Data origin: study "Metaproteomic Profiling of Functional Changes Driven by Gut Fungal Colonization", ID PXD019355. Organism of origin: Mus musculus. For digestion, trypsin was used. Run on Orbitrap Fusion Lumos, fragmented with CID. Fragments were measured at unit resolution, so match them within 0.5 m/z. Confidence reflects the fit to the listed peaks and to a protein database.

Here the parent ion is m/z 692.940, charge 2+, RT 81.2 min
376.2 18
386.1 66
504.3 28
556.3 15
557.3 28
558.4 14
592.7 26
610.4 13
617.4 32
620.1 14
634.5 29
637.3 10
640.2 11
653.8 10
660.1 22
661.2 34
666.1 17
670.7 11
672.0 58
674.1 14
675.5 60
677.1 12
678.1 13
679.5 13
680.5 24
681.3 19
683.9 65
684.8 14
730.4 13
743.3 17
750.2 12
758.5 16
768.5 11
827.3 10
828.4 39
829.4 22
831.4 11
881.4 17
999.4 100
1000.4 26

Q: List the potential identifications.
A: LQQLATLIQK[TMT6plex] - near certain, 99%

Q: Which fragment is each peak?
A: 376.2 y1; 504.3 y2; 617.4 y3; 637.3 b6-H2O; 683.9 prec-H2O²⁺; 730.4 y4; 768.5 b7; 831.4 y5; 881.4 b8

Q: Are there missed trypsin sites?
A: Count: 0.

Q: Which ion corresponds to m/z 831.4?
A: At m/z 831.4 the ion is y5, which denotes the last 5 residues (TLIQK), charge 1+.